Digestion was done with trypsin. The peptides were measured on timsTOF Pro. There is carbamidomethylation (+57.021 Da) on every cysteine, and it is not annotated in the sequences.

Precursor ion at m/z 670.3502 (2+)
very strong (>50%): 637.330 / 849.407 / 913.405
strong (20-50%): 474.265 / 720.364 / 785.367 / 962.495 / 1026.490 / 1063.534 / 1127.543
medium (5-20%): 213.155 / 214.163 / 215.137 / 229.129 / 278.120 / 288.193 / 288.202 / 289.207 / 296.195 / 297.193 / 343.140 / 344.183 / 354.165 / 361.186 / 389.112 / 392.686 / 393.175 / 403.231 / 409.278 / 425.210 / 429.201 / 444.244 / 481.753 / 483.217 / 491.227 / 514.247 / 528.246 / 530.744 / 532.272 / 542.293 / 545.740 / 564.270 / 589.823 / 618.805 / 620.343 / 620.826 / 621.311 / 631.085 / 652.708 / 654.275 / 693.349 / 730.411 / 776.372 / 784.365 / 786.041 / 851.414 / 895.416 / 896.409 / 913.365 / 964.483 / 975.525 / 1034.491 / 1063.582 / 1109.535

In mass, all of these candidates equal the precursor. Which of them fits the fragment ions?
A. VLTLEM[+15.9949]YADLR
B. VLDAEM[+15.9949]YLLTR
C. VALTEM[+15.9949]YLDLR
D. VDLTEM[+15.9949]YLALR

Selected: A, VLTLEM[+15.9949]YADLR. Ion matches (b and y): 10 for A, 3 for B, 3 for C and 2 for D.

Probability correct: 0.99
Fragment matches:
288.202,y2
296.195,b3-H2O
344.183,internal TLE
392.686,y6²⁺
403.231,y3
409.278,b4-H2O
474.265,y4
532.272,y9-CH4SO²⁺
564.270,y9²⁺
637.330,y5
720.364,y6-CH4SO
784.365,y6
849.407,y7-CH4SO
913.405,y7
962.495,y8-CH4SO
1026.490,y8
1034.491,b9-H2O
1063.534,y9-CH4SO
1109.535,y9-H2O
1127.543,y9